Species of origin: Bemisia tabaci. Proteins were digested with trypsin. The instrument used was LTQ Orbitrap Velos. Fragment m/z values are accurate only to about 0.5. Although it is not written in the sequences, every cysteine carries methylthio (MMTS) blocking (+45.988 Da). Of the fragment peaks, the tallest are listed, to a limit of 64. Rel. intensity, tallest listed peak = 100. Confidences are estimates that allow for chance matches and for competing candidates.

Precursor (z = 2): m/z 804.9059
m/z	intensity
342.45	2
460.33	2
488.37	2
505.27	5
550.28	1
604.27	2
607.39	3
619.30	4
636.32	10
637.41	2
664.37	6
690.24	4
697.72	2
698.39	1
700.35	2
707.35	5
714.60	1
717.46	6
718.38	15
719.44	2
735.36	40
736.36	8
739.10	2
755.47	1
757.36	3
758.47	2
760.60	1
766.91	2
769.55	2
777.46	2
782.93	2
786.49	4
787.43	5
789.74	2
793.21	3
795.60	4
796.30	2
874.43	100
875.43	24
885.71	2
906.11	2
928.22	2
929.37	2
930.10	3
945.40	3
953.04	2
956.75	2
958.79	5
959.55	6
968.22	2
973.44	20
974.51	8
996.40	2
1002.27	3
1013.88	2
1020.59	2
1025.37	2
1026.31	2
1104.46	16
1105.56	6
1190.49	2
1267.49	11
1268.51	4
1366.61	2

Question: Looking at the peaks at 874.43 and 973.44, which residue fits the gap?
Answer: The spacing of 99.01 matches valine (V), whose residue mass is 99.07.

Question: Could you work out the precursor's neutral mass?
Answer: 1607.797 Da, calculated as (m/z − 1.00728) × 2.

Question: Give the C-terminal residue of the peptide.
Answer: R (arginine).

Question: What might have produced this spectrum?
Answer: GGQVYMVPLGGMIMR (prob. 99%)

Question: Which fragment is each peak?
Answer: y5 607.39, y6 664.37, y7 777.46, y8 874.43, y9 973.44, y10 1104.46, y11 1267.49, b5 505.27, b6 636.32, b7 735.36, b9 945.40, b5-17 488.37, b6-17 619.30, b7-18 717.46, b7-17 718.38, a7 707.35, b6 M+1 637.41, b7-17 M+1 719.44, b7 M+1 736.36, y8 M+1 875.43, y10 M+1 1105.56, y11 M+1 1268.51

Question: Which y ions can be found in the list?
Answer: y5, y6, y7, y8, y9, y10 and y11.

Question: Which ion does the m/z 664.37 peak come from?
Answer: m/z 664.37 is y6: the last 6 residues (GGMIMR), charge 1+.